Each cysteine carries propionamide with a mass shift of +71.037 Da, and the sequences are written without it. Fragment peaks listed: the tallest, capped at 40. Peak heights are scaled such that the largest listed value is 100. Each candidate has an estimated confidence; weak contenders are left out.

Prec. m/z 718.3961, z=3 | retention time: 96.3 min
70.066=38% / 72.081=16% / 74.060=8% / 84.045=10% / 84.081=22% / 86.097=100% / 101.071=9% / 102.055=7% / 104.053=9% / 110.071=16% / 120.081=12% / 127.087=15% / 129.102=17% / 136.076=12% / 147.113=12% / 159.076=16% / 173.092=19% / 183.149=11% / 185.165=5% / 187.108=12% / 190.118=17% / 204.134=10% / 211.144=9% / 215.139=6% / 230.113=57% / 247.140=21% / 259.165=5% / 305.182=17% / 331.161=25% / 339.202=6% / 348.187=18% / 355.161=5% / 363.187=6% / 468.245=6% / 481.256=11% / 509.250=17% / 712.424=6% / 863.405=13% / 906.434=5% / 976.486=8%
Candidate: KLELDILPLQEANAELSEK (60%)
Fragment assignments:
70.066 → P immonium
74.060 → y1^2
84.045 → E-H2O immonium
84.081 → K-NH3 immonium
86.097 → L/I immonium
101.071 → Q immonium
102.055 → E immonium
129.102 → y1-H2O
147.113 → y1
173.092 → y3-H2O^2
339.202 → internal-PLQ
363.187 → y3
468.245 → internal-PLQE
712.424 → b6

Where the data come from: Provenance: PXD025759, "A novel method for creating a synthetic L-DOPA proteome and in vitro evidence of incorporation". The sample comes from Homo sapiens. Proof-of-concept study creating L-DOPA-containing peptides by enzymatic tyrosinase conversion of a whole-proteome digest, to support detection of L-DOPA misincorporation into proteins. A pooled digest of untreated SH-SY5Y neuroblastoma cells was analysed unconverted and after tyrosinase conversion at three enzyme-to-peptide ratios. Conditions of this sample: strain: SH-SY5Y; material: cell lysate tryptic digest (pooled, untreated cells); treatment: none (unconverted control digest); dose: none. Proteins were digested with trypsin. Run on Q Exactive.